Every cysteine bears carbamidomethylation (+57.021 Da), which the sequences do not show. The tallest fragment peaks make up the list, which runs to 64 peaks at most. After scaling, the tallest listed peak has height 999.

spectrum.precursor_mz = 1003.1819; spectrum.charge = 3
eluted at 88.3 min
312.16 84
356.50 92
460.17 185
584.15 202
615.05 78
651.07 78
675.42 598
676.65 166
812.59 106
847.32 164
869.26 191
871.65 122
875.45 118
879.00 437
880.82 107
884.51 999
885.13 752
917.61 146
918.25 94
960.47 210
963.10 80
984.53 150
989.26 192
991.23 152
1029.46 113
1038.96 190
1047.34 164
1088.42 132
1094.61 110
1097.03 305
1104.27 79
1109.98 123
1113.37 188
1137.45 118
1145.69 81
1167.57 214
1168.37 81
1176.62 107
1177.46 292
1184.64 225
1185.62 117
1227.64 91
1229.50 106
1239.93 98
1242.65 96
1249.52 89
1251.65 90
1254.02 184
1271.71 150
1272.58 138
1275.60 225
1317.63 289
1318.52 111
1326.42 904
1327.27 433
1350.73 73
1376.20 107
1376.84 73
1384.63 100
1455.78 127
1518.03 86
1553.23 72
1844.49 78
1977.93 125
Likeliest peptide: AWVPAMKEAGADIVIALSHSGIDGSAPSEK [probable]
Formula: C132H211N35O43S
Calculated mass: 3006.5121 Da
Mass error: +3.9 ppm
Matched intensity: 43%
Cleavages seen: 14 of 29
Observed mass: 3006.524 Da
Order not shown by the fragments: A1-W2, P4-M6, K7-A9, G10-D12, I13-I15, G21-I22, G24-A26, P27-K30
Fragment annotation: 460.17 y4, 675.42 y7, 812.59 b16++, 869.26 b17++, 884.51 y27+++, 917.61 y28+++, 960.47 y10, 984.53 b9, 1029.46 y11-H2O, 1047.34 y11, 1094.61 b11-H2O, 1109.98 b22++, 1176.62 y24++, 1184.64 y12, 1185.62 y12 isotope, 1227.64 b12, 1271.71 y13, 1272.58 y13 isotope, 1326.42 y27++, 1376.20 y28++, 1384.63 y14, 1455.78 y15

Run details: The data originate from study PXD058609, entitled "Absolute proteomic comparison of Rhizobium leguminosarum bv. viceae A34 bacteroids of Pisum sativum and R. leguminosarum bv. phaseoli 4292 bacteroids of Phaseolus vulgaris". The peptides result from digestion with trypsin. Which instrument and fragmentation? LTQ Orbitrap and CID. Fragment m/z values are accurate only to about 0.5.